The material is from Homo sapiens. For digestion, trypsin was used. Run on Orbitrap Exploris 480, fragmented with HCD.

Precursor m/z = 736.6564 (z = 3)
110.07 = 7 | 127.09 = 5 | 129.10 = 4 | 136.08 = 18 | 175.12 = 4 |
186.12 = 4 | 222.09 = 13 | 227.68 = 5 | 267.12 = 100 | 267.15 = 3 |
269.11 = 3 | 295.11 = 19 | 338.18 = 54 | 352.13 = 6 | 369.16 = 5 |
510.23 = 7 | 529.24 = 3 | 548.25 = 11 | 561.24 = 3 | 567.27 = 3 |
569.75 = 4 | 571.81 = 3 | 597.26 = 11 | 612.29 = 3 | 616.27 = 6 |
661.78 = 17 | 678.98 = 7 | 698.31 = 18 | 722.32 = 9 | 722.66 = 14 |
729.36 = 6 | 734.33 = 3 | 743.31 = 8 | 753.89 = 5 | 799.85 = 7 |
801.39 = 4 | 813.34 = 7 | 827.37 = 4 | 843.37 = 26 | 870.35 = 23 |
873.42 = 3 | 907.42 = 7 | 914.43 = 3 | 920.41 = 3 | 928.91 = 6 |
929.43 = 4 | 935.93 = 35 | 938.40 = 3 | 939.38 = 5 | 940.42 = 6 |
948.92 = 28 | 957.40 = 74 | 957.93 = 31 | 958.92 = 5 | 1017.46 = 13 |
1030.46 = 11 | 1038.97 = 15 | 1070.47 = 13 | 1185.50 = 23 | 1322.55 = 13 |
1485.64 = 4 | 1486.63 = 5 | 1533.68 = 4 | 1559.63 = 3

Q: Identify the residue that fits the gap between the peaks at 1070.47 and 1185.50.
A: The gap amounts to 115.03; the matching residue is aspartate (D) at residue mass 115.03.

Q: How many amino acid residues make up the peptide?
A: The peptide has 19 residues.

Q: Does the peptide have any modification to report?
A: Yes, the peptide has carbamylation on K4.

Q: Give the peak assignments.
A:
| m/z | ion |
|---|---|
| 175.12 | y1+ +R |
| 338.18 | y2+ +Y |
| 510.23 | y4+ +GD |
| 597.26 | y5+ +S |
| 698.31 | y6+ +T |
| 813.34 | y7+ +D |
| 870.35 | y8+ +G |
| 957.40 | y9+ +S |
| 1070.47 | y10+ +I |
| 1185.50 | y11+ +D |
| 1322.55 | y12+ +H |
| 661.78 | y12++ |
| 1485.64 | y13+ +Y |
| 743.31 | y13++ |
| 799.85 | y14++ +L |
| 843.37 | y15++ +S |
| 928.91 | y16++ +K[Carbamyl] |
| 1038.97 | y18++ +YG |
| 295.11 | b2+ +MY |
| 352.13 | b3+ +G |
| 569.75 | b9++ |
| 939.38 | y9-H2O+ |
| 920.41 | y16-NH3++ |
| 948.92 | y17-NH3++ |
| 1030.46 | y18-NH3++ |
| 561.24 | b9-NH3++ |
| 267.12 | a2+ |
| 529.24 | LYHD internal |
| 110.07 | H immonium |
| 136.08 | Y immonium |

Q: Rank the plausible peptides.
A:
1) MYGK[Carbamyl]SLYHDISGDTSGDYR 90%

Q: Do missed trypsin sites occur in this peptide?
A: Count: 0.

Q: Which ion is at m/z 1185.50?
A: It is y11+ at m/z 1185.50: the last 11 residues (DISGDTSGDYR), charge 1+.

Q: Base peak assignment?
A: The annotation at m/z 267.12 is a2+, which stands for the first 2 residues (MY), charge 1+, minus CO.